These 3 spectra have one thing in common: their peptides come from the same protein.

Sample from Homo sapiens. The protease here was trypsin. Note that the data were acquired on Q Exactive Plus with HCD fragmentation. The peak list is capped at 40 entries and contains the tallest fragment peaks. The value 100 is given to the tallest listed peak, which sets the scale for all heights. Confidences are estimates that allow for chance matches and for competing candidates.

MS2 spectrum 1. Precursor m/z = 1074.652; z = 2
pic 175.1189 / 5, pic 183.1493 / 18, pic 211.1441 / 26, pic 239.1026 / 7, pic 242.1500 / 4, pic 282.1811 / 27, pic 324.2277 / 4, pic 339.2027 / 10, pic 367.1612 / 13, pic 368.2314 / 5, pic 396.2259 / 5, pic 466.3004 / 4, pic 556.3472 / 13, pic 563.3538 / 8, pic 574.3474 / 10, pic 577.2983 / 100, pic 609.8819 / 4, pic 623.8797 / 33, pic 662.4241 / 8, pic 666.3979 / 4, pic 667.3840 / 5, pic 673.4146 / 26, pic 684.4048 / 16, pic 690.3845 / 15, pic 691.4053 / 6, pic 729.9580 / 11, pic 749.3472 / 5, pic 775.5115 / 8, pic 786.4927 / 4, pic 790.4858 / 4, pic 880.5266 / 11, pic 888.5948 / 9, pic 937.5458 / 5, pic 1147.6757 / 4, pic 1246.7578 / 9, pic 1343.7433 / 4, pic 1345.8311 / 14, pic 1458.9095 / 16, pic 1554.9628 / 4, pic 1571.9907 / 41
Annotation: 183.1493 (PL-CO internal), 211.1441 (PL internal), 239.1026 (y2), 242.1500 (QL internal), 282.1811 (PLA internal), 324.2277 (LLP internal), 339.2027 (PLAG internal), 367.1612 (y4), 396.2259 (PLAGG internal), 556.3472 (b5), 563.3538 (PVGPLV internal), 574.3474 (b11(2+)), 577.2983 (y6), 623.8797 (b12(2+)), 666.3979 (b6-H2O), 667.3840 (b6-NH3), 673.4146 (b13(2+)), 684.4048 (b6), 690.3845 (y7), 729.9580 (b14(2+)), 786.4927 (b15(2+)), 880.5266 (b8), 937.5458 (b9), 1147.6757 (b11), 1246.7578 (b12), 1345.8311 (b13), 1458.9095 (b14), 1554.9628 (b15-NH3), 1571.9907 (b15)
Proposed peptides:
- KSQLVQPVGPLVVLLPLAGGY (0.99)

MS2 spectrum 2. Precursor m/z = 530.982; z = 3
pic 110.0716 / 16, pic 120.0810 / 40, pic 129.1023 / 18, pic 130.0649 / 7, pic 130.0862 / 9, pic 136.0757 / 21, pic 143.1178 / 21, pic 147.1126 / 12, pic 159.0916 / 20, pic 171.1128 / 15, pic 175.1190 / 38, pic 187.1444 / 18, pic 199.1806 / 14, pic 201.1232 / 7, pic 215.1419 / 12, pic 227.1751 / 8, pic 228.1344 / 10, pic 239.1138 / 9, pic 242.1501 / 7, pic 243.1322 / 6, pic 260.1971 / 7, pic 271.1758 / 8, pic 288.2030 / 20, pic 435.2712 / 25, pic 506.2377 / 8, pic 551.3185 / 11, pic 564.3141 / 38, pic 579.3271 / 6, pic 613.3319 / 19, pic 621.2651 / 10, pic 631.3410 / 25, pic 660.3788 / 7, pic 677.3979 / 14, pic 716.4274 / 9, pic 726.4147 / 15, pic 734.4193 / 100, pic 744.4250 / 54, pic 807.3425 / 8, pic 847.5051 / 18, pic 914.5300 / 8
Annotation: 120.0810 (immonium F), 143.1178 (IG-CO internal), 171.1128 (IG internal), 175.1190 (y1), 199.1806 (LI-CO internal), 201.1232 (TV internal), 227.1751 (LI internal), 228.1344 (b5-H2O(2+)), 243.1322 (LE internal), 271.1758 (y2-NH3), 288.2030 (y2), 435.2712 (y3), 551.3185 (y10-NH3(2+)), 564.3141 (y4), 613.3319 (b7-H2O), 631.3410 (b7), 677.3979 (y5), 716.4274 (a8), 726.4147 (b8-H2O), 734.4193 (y6), 744.4250 (b8), 847.5051 (y7), 914.5300 (b10)
Proposed peptides:
- KGTVSGTLIGLEFIR (0.99)

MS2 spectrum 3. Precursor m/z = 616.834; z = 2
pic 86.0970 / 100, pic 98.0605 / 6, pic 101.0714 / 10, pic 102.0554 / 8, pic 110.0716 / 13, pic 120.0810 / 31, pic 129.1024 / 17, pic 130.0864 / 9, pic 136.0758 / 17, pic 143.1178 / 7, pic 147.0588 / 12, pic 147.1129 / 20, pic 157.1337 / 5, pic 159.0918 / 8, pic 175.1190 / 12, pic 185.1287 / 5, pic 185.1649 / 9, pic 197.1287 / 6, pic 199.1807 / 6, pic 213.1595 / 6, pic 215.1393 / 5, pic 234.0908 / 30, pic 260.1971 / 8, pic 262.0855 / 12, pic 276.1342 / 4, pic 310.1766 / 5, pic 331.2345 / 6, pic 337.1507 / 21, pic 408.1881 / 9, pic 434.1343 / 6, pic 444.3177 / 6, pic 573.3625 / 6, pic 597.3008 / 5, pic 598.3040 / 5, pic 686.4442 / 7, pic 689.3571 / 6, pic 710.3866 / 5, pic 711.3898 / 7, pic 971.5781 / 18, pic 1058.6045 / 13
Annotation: 86.0970 (immonium L/I), 102.0554 (immonium E), 129.1024 (y1-H2O), 130.0864 (y1-NH3), 147.0588 (a1), 147.1129 (y1), 157.1337 (LA-CO internal), 185.1287 (LA internal), 234.0908 (a2), 260.1971 (y2), 262.0855 (b2), 331.2345 (y3), 434.1343 (b4), 444.3177 (y4), 573.3625 (y5), 686.4442 (y6), 971.5781 (y9), 1058.6045 (y10)
Proposed peptides:
- (+43.01)-MSGDLLELALK (0.85)
- other (0.15)

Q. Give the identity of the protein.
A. Proprotein convertase subtilisin/kexin type 9 (PCSK9, Q8NBP7).

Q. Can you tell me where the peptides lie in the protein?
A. MSGDLLELALK (126-136), KGTVSGTLIGLEFIR (258-272), KSQLVQPVGPLVVLLPLAGGY (273-293).

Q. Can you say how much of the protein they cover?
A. Coverage = 47/692 residues = 7%.